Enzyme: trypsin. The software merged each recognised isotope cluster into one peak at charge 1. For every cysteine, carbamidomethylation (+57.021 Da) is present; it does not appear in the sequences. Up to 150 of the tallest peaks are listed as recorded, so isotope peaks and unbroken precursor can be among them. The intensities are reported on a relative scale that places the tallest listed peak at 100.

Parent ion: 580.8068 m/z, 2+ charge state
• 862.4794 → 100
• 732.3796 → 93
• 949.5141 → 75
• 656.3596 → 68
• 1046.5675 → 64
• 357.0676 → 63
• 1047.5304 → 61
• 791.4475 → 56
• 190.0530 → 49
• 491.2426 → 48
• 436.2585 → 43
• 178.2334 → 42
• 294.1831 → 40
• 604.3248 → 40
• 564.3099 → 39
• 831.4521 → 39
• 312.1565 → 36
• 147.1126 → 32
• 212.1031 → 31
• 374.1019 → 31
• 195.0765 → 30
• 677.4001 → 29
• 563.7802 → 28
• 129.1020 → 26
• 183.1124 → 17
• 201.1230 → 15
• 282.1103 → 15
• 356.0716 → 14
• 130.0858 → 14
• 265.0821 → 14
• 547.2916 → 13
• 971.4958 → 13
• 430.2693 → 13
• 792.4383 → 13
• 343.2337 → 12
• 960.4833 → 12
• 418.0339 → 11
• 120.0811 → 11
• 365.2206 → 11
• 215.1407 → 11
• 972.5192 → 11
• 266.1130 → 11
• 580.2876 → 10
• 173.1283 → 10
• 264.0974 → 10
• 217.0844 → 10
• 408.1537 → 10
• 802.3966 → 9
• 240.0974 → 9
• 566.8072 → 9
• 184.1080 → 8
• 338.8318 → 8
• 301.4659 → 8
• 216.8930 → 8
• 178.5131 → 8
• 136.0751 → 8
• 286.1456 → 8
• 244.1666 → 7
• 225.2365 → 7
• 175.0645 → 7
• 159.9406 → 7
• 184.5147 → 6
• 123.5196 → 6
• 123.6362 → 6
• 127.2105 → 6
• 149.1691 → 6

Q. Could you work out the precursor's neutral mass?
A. Take the m/z, subtract 1.00728, multiply what remains by 2, and you get 1159.599 Da.

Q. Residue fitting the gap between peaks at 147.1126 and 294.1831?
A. The interval measures 147.0705 and matches phenylalanine (F), residue mass 147.0684.

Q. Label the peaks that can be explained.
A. {"120.0811": "immonium F", "129.1020": "y1-H2O", "130.0858": "y1-NH3", "147.1126": "y1", "184.1080": "a2", "195.0765": "b2-NH3", "212.1031": "b2", "282.1103": "b3-NH3", "294.1831": "y2", "365.2206": "y3", "436.2585": "y4", "547.2916": "y5-NH3", "564.3099": "y5", "677.4001": "y6", "791.4475": "y7", "862.4794": "y8", "949.5141": "y9", "1046.5675": "y10"}

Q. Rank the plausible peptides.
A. NPSANIQAAFK 99%

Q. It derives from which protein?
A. Cell cycle control protein 50A-like (LOC113502969, A0A7E5WIL3, Trichoplusia ni), residues 175 to 185.

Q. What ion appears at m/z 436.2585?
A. The m/z 436.2585 peak is y4, meaning the last 4 residues (AAFK), charge 1+.

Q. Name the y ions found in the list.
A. y1, y2, y3, y4, y5, y6, y7, y8, y9 and y10.

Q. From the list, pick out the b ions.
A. b2.